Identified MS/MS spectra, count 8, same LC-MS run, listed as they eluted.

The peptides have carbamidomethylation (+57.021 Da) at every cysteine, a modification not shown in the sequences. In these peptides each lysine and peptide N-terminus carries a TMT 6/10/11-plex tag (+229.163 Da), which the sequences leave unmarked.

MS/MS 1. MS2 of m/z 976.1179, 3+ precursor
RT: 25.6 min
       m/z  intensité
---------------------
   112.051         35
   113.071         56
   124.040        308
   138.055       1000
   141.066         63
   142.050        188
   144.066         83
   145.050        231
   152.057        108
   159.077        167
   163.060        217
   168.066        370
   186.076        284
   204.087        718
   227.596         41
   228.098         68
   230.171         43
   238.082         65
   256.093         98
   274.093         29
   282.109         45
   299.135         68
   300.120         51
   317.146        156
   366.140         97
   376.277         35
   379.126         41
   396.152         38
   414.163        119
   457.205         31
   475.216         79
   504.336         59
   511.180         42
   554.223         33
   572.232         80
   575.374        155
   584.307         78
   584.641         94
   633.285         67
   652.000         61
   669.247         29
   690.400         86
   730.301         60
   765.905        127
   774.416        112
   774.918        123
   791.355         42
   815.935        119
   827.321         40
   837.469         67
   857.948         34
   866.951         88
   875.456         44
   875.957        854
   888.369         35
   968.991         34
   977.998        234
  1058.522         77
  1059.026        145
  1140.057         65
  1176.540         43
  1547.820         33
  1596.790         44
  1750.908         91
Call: NETHFDAGAK with an N-glycan of about 1379 Da, composition not settled [strong, 90%]
Marked peaks: 138.055 -> HexNAc fragment; 144.066 -> HexNAc fragment; 168.066 -> HexNAc-2H2O; 186.076 -> HexNAc-H2O; 204.087 -> HexNAc; 230.171 -> intact tag; 366.140 -> HexHexNAc; 376.277 -> y(1); 504.336 -> y(3); 575.374 -> y(4); 584.307 -> Y1(3+); 584.641 -> Y1(3+) isotope; 652.000 -> Y2(3+); 690.400 -> y(5); 774.416 -> Y0(2+); 774.918 -> Y0(2+) isotope; 837.469 -> y(6); 875.957 -> Y1(2+); 1058.522 -> Y3(2+); 1059.026 -> Y3(2+) isotope; 1547.820 -> Y0; 1750.908 -> Y1

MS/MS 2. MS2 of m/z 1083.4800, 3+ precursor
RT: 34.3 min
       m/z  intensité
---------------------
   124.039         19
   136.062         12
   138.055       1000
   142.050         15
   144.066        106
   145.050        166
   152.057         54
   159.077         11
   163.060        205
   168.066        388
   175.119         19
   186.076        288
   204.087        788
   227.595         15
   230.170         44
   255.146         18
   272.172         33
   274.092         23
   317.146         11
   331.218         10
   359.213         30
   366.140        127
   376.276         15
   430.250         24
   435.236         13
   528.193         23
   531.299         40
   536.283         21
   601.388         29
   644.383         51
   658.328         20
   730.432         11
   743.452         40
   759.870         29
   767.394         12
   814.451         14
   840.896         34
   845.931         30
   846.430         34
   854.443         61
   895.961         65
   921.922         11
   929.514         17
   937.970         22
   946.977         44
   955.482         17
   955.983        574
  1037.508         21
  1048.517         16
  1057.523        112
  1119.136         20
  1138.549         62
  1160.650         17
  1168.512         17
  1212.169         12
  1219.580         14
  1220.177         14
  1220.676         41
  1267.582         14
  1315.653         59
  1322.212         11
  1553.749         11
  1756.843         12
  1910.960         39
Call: EATIVGEN[Glycan:HexNAc2Hex7]ETYPR [strong, 90%]
Modified residues: an N-glycan of composition HexNAc2Hex7 on N8 | Bond coverage: 10 of 12 | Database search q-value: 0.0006 | Residues whose order the peaks leave open: G6-E7, N8-E9
Marked peaks: 138.055 -> HexNAc fragment; 144.066 -> HexNAc fragment; 168.066 -> HexNAc-2H2O; 175.119 -> y(1); 186.076 -> HexNAc-H2O; 204.087 -> HexNAc; 230.170 -> intact tag; 255.146 -> y(2)-NH3; 272.172 -> y(2); 331.218 -> a(1); 359.213 -> b(1); 366.140 -> HexHexNAc; 430.250 -> b(2); 435.236 -> y(3); 528.193 -> Hex2HexNAc; 531.299 -> b(3); 536.283 -> y(4); 644.383 -> b(4); 743.452 -> b(5); 854.443 -> Y0(2+); 929.514 -> b(7); 955.983 -> Y1(2+); 1057.523 -> Y2(2+); 1138.549 -> Y3(2+); 1219.580 -> Y4(2+); 1910.960 -> Y1

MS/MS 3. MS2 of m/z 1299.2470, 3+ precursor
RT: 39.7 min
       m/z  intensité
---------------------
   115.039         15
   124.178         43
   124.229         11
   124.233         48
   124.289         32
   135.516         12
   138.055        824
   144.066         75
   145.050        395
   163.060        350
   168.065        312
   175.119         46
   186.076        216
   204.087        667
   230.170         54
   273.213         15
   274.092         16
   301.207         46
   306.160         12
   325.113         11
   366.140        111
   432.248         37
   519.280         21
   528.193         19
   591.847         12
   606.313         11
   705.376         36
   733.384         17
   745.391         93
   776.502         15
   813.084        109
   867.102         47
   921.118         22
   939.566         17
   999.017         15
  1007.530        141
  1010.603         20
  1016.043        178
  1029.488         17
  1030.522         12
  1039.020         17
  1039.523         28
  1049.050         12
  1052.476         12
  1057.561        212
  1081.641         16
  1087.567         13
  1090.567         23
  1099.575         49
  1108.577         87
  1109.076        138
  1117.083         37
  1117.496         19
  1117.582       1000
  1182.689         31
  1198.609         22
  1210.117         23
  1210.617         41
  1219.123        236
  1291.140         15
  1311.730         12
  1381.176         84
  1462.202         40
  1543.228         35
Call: AMSSN[Glycan:HexNAc2Hex9]ETAAYKIMR [strong, 90%]
Modified residues: an N-glycan of composition HexNAc2Hex9 on N5 | Bond coverage: 12 of 13 | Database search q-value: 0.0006 | Residues whose order the peaks leave open: K11-I12
Marked peaks: 138.055 -> HexNAc fragment; 144.066 -> HexNAc fragment; 168.065 -> HexNAc-2H2O; 175.119 -> y(1); 186.076 -> HexNAc-H2O; 204.087 -> HexNAc; 230.170 -> intact tag; 273.213 -> a(1); 301.207 -> b(1); 306.160 -> y(2); 366.140 -> HexHexNAc; 432.248 -> b(2); 519.280 -> b(3); 528.193 -> Hex2HexNAc; 591.847 -> y(8)(2+); 606.313 -> b(4); 745.391 -> Y1(3+); 776.502 -> y(4); 813.084 -> Y2(3+); 867.102 -> Y3(3+); 921.118 -> Y4(3+); 939.566 -> y(5); 1010.603 -> y(6); 1016.043 -> Y0(2+); 1081.641 -> y(7); 1117.582 -> Y1(2+); 1182.689 -> y(8); 1219.123 -> Y2(2+); 1311.730 -> y(9); 1381.176 -> Y4(2+); 1462.202 -> Y5(2+)

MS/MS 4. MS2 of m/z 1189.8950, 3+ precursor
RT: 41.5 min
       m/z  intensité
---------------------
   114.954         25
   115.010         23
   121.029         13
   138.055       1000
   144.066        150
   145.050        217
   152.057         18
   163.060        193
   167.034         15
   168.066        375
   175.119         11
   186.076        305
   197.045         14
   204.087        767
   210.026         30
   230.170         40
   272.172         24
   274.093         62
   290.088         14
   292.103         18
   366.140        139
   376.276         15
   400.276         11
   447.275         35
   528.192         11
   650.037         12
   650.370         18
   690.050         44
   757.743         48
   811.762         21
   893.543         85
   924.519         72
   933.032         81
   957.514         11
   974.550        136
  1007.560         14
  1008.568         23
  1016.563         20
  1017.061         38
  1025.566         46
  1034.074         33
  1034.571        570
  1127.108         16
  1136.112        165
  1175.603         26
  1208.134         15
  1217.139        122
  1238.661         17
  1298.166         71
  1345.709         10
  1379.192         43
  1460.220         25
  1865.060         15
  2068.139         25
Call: GLNLTEDTYKPR plus an N-glycan near 1703 Da; its composition is open [strong, 90%]
Marked peaks: 138.055 -> HexNAc fragment; 144.066 -> HexNAc fragment; 168.066 -> HexNAc-2H2O; 175.119 -> y(1); 186.076 -> HexNAc-H2O; 204.087 -> HexNAc; 230.170 -> intact tag; 272.172 -> y(2); 366.140 -> HexHexNAc; 400.276 -> b(2); 447.275 -> y(5)(2+); 528.192 -> Hex2HexNAc; 690.050 -> Y1(3+); 757.743 -> Y2(3+); 811.762 -> Y3(3+); 893.543 -> y(5); 933.032 -> Y0(2+); 1008.568 -> y(6); 1034.571 -> Y1(2+); 1136.112 -> Y2(2+); 1217.139 -> Y3(2+); 1238.661 -> y(8); 1298.166 -> Y4(2+); 1379.192 -> Y5(2+); 1865.060 -> Y0; 2068.139 -> Y1

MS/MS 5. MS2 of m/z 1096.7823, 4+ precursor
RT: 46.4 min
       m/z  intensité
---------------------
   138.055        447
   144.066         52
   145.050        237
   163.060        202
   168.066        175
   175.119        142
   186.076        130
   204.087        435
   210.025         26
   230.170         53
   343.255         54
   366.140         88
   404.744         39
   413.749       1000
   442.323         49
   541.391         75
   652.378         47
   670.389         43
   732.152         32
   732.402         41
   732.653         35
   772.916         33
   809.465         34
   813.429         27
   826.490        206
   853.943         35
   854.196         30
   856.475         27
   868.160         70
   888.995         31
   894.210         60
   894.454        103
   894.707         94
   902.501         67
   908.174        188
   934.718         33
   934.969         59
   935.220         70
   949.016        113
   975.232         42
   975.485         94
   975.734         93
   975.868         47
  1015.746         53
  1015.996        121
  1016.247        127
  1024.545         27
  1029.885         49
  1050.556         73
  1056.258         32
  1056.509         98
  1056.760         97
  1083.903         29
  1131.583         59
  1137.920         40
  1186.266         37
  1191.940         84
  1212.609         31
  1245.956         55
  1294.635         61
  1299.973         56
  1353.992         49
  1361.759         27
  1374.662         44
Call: IVVPLNNRENISDPTSPLRR, glycosylated (about 1865 Da of glycan, composition uncertain) [strong, 90%]
Marked peaks: 138.055 -> HexNAc fragment; 144.066 -> HexNAc fragment; 168.066 -> HexNAc-2H2O; 175.119 -> y(1); 186.076 -> HexNAc-H2O; 204.087 -> HexNAc; 230.170 -> intact tag; 343.255 -> b(1); 366.140 -> HexHexNAc; 404.744 -> y(7)-H2O(2+); 413.749 -> y(7)(2+); 442.323 -> b(2); 541.391 -> b(3); 652.378 -> PTSPLR internal; 732.152 -> Y2(4+); 732.402 -> Y2(4+) isotope; 732.653 -> Y2(4+) 2nd isotope; 809.465 -> y(7)-NH3; 826.490 -> y(7); 908.174 -> Y1(3+); 975.868 -> Y2(3+); 1029.885 -> Y3(3+); 1083.903 -> Y4(3+); 1137.920 -> Y5(3+)

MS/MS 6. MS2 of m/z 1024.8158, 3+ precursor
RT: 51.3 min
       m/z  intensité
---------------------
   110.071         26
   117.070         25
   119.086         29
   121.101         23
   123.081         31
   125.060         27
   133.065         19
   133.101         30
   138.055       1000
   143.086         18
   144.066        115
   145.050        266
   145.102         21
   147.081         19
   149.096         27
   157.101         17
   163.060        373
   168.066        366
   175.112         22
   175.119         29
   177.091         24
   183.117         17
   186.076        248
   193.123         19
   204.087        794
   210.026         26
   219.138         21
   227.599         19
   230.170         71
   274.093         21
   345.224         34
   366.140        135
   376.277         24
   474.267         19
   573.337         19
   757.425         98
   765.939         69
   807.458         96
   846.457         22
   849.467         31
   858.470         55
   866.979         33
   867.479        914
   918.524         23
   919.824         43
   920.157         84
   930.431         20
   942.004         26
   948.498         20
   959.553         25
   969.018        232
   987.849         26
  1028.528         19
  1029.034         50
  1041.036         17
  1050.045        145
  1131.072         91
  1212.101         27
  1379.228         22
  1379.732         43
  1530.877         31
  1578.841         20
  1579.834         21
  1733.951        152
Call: ENVTATLVELGR carrying about 1541 Da of N-glycan of unsettled composition, taking the precursor as the M+1 isotope peak [strong, 90%]
Marked peaks: 138.055 -> HexNAc fragment; 144.066 -> HexNAc fragment; 168.066 -> HexNAc-2H2O; 175.119 -> y(1); 186.076 -> HexNAc-H2O; 204.087 -> HexNAc; 230.170 -> intact tag; 345.224 -> y(3); 366.140 -> HexHexNAc; 474.267 -> y(4); 573.337 -> y(5); 765.939 -> Y0(2+); 867.479 -> Y1(2+); 959.553 -> y(9); 969.018 -> Y2(2+); 1050.045 -> Y3(2+); 1131.072 -> Y4(2+); 1212.101 -> Y5(2+); 1530.877 -> Y0; 1733.951 -> Y1

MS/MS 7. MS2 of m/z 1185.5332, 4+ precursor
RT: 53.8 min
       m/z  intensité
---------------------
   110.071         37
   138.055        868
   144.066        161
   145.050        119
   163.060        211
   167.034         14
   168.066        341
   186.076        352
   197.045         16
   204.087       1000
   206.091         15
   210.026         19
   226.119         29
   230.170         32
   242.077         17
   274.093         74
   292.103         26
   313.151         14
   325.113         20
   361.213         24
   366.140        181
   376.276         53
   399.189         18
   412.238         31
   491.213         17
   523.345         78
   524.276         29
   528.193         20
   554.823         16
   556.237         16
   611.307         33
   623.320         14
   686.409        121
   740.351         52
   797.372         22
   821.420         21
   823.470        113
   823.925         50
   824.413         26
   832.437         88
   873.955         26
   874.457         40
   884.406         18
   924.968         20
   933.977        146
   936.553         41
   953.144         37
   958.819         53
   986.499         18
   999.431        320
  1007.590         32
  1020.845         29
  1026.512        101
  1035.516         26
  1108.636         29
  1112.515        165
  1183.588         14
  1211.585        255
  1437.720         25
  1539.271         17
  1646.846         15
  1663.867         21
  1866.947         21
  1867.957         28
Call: MYSEGSDIVPQSNETALHYFK, glycosylated (about 1865 Da of glycan, composition uncertain) [strong, 90%]
Marked peaks: 110.071 -> Imm-H; 138.055 -> HexNAc fragment; 144.066 -> HexNAc fragment; 168.066 -> HexNAc-2H2O; 186.076 -> HexNAc-H2O; 204.087 -> HexNAc; 226.119 -> PQ internal; 230.170 -> intact tag; 313.151 -> PQS internal; 361.213 -> b(1); 366.140 -> HexHexNAc; 376.276 -> y(1); 412.238 -> y(4)(2+); 523.345 -> y(2); 524.276 -> b(2); 528.193 -> Hex2HexNAc; 554.823 -> y(7)(2+); 556.237 -> PQSNE internal; 611.307 -> b(3); 686.409 -> y(3); 740.351 -> b(4); 797.372 -> b(5); 823.470 -> y(4); 823.925 -> y(12)-NH3(2+); 832.437 -> y(12)(2+); 884.406 -> b(6); 936.553 -> y(5); 958.819 -> Y0(3+); 999.431 -> b(7); 1007.590 -> y(6); 1026.512 -> Y1(3+); 1108.636 -> y(7); 1112.515 -> b(8); 1183.588 -> a(9); 1211.585 -> b(9); 1437.720 -> Y0(2+); 1539.271 -> Y1(2+); 1646.846 -> y(12)-NH3; 1663.867 -> y(12)

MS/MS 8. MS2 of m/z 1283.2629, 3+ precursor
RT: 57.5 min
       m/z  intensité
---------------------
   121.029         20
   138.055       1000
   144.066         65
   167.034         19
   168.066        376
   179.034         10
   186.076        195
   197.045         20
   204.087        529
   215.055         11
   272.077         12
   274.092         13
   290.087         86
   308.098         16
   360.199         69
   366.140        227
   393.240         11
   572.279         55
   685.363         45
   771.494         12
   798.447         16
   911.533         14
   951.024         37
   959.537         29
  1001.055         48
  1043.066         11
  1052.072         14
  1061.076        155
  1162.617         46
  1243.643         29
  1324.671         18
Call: YTGNASALLILPDQGR with an N-glycan of about 1930 Da, composition not settled [strong, 90%]
Marked peaks: 138.055 -> HexNAc fragment; 144.066 -> HexNAc fragment; 168.066 -> HexNAc-2H2O; 186.076 -> HexNAc-H2O; 204.087 -> HexNAc; 290.087 -> NeuGc-H2O; 308.098 -> NeuGc; 360.199 -> y(3); 366.140 -> HexHexNAc; 572.279 -> y(5); 685.363 -> y(6); 798.447 -> y(7); 911.533 -> y(8); 959.537 -> Y0(2+); 1061.076 -> Y1(2+); 1162.617 -> Y2(2+); 1243.643 -> Y3(2+); 1324.671 -> Y4(2+)

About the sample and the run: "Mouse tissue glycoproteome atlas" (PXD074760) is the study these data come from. The sample derives from Mus musculus. This study builds a tissue-resolved N-glycoproteome and proteome atlas of adult male and female C57BL/6N mice across 19 tissues to find sex-linked glycosylation differences. For each tissue, digests from five male and five female mice plus a pooled reference were TMT11plex-labelled, then analysed as HILIC-enriched glycopeptide and unenriched peptide fractions. RIPA lysis, acetone precipitation, reduction/alkylation, trypsin digestion, TMT11plex labelling per tissue (5 male, 5 female, pooled reference), ZIC-HILIC glycopeptide enrichment; nanoLC on Aurora column, Orbitrap Exploris 240, positive DDA, stepped HCD for glycopeptides. Recorded for this sample: strain: C57BL/6N; material: small intestine; extract: glycopeptide enriched (ZIC-HILIC); sex: 5 male and 5 female mice plus pooled reference in one TMT set. The proteins were cleaved with trypsin. The spectra come from Orbitrap Exploris 240, and fragmentation was by HCD.